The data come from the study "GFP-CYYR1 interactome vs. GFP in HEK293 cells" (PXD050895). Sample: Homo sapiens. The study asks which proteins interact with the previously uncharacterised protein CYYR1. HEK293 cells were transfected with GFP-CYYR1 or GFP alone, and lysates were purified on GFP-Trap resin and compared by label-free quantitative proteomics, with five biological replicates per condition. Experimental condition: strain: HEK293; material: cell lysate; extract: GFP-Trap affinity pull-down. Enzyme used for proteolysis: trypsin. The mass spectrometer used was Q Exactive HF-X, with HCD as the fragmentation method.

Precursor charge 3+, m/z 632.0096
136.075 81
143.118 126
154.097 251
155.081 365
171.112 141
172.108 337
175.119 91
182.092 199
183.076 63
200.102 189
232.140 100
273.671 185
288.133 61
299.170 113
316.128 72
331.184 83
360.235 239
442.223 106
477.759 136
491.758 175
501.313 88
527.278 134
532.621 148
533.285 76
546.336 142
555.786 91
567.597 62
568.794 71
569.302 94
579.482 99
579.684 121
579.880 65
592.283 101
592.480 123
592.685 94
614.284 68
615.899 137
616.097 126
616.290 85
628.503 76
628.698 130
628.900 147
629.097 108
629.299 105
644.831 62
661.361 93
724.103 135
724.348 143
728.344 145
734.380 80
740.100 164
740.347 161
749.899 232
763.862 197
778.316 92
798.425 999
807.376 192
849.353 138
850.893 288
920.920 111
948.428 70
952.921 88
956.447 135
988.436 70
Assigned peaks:
- y4, 501.313
- y13(2+), 644.831
- y15(2+), 749.899
- y16(2+), 798.425
- y16(3+), 532.621
- b2, 171.112
- b3, 299.170
- a2, 143.118
ID: VAQPPLSAQATGSGQPTRK
Confidence in the match: very likely, 90%
PTMs: none | Calculated mass: 1893.0068 Da | Error: +0.1 ppm | Matched intensity: 21% | Backbone bonds with an ion: 5 of 18 | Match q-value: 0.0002 | From protein: E3 ubiquitin-protein ligase ZNF598 (ZNF598, Q86UK7) | Protein positions: 516-534 | Taxon: Homo sapiens | Precursor neutral mass: 1893.007 Da | Order taken from the database: V1-A2, P5-L6, S7-Q15, P16-K19